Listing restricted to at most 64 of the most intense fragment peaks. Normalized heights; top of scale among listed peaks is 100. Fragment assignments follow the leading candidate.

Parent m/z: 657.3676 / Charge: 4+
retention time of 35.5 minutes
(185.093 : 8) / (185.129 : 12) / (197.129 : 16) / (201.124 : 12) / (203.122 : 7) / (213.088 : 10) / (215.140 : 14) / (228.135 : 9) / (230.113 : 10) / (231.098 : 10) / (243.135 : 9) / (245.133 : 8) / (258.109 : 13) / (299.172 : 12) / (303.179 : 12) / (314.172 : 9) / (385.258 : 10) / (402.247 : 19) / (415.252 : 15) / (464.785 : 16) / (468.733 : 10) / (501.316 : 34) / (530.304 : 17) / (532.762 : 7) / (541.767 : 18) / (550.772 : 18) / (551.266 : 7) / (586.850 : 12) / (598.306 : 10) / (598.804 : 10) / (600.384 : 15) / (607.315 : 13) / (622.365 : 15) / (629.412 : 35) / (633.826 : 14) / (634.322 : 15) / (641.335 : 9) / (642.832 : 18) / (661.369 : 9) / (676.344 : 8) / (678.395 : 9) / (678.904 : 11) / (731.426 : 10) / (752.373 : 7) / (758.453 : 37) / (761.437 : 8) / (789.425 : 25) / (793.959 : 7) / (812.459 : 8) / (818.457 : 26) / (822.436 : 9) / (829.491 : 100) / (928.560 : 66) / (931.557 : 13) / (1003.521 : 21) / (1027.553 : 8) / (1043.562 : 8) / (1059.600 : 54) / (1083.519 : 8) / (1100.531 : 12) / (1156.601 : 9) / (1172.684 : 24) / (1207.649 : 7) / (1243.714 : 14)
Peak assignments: 303.18 y2 | 402.25 y3 | 501.32 y4 | 629.41 y5 | 758.45 y6 | 829.49 y7 | 415.25 y7^2 | 928.56 y8 | 464.79 y8^2 | 1059.60 y9 | 530.30 y9^2 | 1172.68 y10 | 586.85 y10^2 | 1243.71 y11 | 622.37 y11^2 | 678.90 y12^2 | 793.96 y14^2 | 299.17 b3 | 812.46 y7-17 | 185.13 internal LA | 213.09 internal TE-18 | 215.14 internal EI-28 | 228.14 internal VQ | 230.11 internal QT | 231.10 internal TE | 243.14 internal EI | 245.13 internal LM | 258.11 internal QE | 314.17 internal ELA
Candidates: {"AVQEIRNQTTELALMVAEKVVQR": 0.99}
PTMs: none
Formula: C112H196N34O36S
Monoisotopic mass: 2625.4272 Da
Error: +5.4 ppm
Intensity explained: 60%
Bond coverage: 13 of 22
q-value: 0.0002
Taxon: Nitrospira moscoviensis

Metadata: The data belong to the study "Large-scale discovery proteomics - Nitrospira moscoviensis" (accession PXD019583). Material from Nitrospira moscoviensis was analysed. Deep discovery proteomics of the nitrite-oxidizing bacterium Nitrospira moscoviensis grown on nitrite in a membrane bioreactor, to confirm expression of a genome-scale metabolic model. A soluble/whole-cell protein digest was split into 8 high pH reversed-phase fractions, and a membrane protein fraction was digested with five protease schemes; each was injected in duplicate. The sample: strain: M-1; genome: NZ_CP011801.1; material: cells; medium: NOB mineral salts medium with nitrite; setting: membrane bioreactor, steady state; extract: membrane protein fraction (DDM solubilised). The digestion used trypsin. Tandem mass spectra were obtained on Q Exactive.